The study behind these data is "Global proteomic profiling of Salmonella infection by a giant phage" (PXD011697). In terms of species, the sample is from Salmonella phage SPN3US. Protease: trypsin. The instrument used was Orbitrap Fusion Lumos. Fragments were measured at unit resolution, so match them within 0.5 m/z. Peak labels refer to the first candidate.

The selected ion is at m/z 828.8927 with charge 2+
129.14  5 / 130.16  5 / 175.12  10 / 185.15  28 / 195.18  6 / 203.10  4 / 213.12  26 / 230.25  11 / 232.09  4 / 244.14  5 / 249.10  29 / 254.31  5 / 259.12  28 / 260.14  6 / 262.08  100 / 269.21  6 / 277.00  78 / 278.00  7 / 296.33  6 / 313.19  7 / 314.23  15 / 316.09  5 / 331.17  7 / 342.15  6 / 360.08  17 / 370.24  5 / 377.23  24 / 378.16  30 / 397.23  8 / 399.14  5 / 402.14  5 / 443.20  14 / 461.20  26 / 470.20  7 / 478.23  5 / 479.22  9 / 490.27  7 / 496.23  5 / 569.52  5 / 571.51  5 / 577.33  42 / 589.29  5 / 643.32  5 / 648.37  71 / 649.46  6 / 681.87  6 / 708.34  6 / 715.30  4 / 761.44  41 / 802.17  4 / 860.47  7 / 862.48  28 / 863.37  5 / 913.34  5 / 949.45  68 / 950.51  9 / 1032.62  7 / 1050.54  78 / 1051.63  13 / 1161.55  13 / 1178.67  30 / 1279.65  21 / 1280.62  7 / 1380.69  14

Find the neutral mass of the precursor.
The m/z less the proton mass (1.00728), all multiplied by 2, is 1655.771 Da.

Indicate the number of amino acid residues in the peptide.
Its length is 15 residues.

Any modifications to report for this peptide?
Yes, it bears oxidation on M1.

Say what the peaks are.
- y1, 175.12
- y2-H2O, 244.14
- a2, 249.10
- b2-H2O, 259.12
- y2, 262.08
- b2, 277.00
- b3-H2O, 360.08
- y3, 377.23
- b3, 378.16
- b4-H2O, 461.20
- b4, 479.22
- y4, 490.27
- y5, 577.33
- b5-H2O, 589.29
- y6, 648.37
- y6 iso1, 649.46
- y13-H2O(2+), 681.87
- b6, 708.34
- y7, 761.44
- y8, 862.48
- y8 iso1, 863.37
- y9, 949.45
- y9 iso1, 950.51
- y10-H2O, 1032.62
- y10, 1050.54
- y10 iso1, 1051.63
- y11-NH3, 1161.55
- y11, 1178.67
- y12, 1279.65
- b12, 1280.62
- y13, 1380.69

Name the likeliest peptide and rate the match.
M[+15.9949]ETTQTSTIASIDSR - 99%